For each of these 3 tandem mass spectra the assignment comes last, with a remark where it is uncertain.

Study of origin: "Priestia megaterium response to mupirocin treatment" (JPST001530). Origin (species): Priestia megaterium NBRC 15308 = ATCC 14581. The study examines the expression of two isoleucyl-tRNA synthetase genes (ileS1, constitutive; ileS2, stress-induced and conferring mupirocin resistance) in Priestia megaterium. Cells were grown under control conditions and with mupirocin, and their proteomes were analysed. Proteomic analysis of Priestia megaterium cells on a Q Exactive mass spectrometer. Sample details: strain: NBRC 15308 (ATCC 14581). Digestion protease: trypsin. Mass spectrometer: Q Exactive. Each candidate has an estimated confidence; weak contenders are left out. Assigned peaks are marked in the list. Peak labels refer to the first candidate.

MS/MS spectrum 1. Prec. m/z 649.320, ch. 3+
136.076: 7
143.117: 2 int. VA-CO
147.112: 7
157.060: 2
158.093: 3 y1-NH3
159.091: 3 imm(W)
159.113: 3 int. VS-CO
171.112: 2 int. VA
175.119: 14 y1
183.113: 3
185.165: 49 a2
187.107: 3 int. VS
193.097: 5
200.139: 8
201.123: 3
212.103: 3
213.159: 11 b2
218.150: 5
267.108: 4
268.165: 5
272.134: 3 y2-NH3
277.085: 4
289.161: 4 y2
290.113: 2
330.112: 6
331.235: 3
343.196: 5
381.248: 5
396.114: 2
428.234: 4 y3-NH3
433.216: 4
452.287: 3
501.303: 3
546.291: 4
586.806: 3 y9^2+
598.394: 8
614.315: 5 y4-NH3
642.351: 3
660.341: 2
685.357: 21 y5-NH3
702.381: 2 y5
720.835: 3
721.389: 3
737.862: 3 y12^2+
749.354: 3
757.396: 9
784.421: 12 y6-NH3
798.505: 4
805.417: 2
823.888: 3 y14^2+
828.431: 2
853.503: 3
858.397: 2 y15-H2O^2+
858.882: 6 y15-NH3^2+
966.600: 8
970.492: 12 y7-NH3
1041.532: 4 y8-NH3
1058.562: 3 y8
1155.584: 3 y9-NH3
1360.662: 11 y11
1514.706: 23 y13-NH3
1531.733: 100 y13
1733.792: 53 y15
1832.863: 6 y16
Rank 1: IVSDGNGMNAWVAWRNR - almost certain, 99%
Intensity explained: 72%
Source protein: Lysozyme C (LYZ, P00698)
Residues: 116-132
Organism: Gallus gallus
Likely interfering peptide: KGVTISLPGLIAK, charge 2, m/z 648.92; its peaks: y1 = 147.112, y2 = 218.150, y3 = 331.235, y6 = 598.394, y8 = 798.505, b10 = 966.600

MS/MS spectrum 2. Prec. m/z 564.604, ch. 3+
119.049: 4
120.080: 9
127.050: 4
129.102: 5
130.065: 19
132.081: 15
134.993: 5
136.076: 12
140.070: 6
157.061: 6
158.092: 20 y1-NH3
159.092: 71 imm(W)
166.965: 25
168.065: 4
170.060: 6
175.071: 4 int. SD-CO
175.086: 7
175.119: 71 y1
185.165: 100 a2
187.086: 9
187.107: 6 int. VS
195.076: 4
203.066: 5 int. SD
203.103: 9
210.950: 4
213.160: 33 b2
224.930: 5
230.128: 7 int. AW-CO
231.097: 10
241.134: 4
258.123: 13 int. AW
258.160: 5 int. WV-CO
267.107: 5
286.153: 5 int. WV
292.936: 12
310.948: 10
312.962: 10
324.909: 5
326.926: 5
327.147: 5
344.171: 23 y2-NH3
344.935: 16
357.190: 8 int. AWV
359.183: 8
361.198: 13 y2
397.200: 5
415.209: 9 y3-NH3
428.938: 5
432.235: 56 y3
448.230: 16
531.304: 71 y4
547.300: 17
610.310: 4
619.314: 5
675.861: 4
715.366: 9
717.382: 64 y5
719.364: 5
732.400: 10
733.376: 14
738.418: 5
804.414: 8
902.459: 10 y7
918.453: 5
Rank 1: IVSDGNGM(ox)NAWVAWR - more likely than not, 80%; alternatively IVSDGNGMNAW(ox)VAWR - less likely, 20%
Source protein: Lysozyme C (LYZ, P00698)
Residues: 116-130
Organism: Gallus gallus

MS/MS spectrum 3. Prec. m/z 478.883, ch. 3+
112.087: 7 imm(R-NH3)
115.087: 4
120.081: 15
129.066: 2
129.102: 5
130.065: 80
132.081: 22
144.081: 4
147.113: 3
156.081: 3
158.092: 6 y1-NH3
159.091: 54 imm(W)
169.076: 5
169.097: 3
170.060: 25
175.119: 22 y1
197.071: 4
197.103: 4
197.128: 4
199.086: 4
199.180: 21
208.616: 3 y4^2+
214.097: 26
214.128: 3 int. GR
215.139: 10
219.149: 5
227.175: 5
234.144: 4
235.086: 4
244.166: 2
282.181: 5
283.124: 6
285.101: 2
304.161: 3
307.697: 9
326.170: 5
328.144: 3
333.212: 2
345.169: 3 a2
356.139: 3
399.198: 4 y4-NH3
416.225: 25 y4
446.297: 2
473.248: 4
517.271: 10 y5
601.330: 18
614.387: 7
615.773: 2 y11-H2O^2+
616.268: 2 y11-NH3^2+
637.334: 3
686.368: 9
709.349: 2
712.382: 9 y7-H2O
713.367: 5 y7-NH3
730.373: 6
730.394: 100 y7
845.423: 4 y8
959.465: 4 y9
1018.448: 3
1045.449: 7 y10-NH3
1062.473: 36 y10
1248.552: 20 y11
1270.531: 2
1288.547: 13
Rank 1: WWCNDGRTPGSR - almost certain, 99%
Intensity explained: 47%
Source protein: Lysozyme C (LYZ, P00698)
Residues: 80-91
Organism: Gallus gallus